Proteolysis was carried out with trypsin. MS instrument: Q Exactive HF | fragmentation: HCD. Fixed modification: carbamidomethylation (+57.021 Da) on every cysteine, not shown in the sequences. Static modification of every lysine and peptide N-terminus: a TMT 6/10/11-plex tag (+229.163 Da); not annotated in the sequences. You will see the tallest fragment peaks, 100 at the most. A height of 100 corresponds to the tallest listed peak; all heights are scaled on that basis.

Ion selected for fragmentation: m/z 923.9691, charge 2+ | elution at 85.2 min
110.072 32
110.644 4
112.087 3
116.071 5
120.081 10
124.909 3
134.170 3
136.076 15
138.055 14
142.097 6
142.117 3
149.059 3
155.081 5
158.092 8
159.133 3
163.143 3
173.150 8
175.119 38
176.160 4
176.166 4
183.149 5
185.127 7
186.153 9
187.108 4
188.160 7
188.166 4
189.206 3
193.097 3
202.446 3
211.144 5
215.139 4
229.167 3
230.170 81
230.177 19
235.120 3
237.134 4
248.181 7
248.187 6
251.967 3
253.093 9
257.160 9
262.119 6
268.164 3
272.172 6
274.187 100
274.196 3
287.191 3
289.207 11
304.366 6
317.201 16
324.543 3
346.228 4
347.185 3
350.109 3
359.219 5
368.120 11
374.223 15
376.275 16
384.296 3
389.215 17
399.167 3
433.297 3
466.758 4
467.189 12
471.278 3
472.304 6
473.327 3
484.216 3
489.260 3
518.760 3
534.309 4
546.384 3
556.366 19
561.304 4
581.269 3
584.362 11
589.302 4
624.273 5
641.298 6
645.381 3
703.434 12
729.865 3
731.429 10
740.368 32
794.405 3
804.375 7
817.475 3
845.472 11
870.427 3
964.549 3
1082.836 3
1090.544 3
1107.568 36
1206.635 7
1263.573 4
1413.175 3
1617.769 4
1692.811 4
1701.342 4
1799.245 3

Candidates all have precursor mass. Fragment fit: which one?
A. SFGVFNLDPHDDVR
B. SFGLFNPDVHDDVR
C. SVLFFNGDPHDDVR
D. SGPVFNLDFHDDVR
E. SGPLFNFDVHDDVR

The peptide is SGPLFNFDVHDDVR (E). b and y ions with a match: 7 for A, 9 for B, 7 for C, 9 for D and 15 for E.

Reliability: firm, 99%
Marked peaks: 274.187 -> y2, 230.170 -> intact tag, 175.119 -> y1, 1107.568 -> b8, 110.072 -> imm(H), 740.368 -> y6, 556.366 -> a4, 389.215 -> y3, 317.201 -> b1, 374.223 -> b2, 703.434 -> a5, 467.189 -> internal DVHD, 845.472 -> b6, 584.362 -> b4, 289.207 -> a1, 368.120 -> internal HDD, 731.429 -> b5, 120.081 -> imm(F), 253.093 -> internal HD, 257.160 -> y2-NH3, 158.092 -> y1-NH3, 1206.635 -> b9, 641.298 -> y5, 262.119 -> internal FN, 211.144 -> internal PL, 155.081 -> internal GP, 624.273 -> y5-NH3, 183.149 -> internal PL-CO, 237.134 -> internal VH, 1263.573 -> y10, 346.228 -> a2, 817.475 -> a6, 1090.544 -> b8-NH3, 268.164 -> internal GPL, 729.865 -> b11(2+), 112.087 -> imm(R-NH3), 471.278 -> b3